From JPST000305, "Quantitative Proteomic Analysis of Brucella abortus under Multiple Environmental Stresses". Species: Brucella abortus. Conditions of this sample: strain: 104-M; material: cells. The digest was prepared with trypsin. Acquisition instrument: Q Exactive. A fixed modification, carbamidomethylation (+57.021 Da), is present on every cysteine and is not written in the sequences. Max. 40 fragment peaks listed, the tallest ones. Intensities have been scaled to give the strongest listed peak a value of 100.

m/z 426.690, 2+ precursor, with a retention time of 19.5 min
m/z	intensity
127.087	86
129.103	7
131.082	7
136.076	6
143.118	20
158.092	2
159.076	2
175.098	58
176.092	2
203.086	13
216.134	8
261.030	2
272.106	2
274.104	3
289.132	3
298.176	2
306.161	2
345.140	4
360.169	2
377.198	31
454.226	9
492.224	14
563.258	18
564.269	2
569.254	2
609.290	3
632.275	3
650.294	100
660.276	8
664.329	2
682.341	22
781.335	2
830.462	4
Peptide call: AMSADAMR (99%)
Chemical formula: C32H57N11O12S2
Calculated mass: 851.3630 Da
Bond coverage: 6 of 7
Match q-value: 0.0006
Protein: PyrC-2, dihydroorotase, multifunctional complex type (pyrC-2, Q577Z9)
Position in protein: 241-248
Taxon: Brucella abortus
Cleavage: one end was not made by the enzyme
Peak labels: {"int SA-CO": 131.08, "y1-NH3": 158.09, "int SA": 159.08, "b2": 203.09, "b3-H2O": 272.11, "int SAD": 274.10, "y2-NH3": 289.13, "y2": 306.16, "int SADA": 345.14, "y3-NH3": 360.17, "y3": 377.20, "y4": 492.22, "y5": 563.26, "y6": 650.29, "y7": 781.34}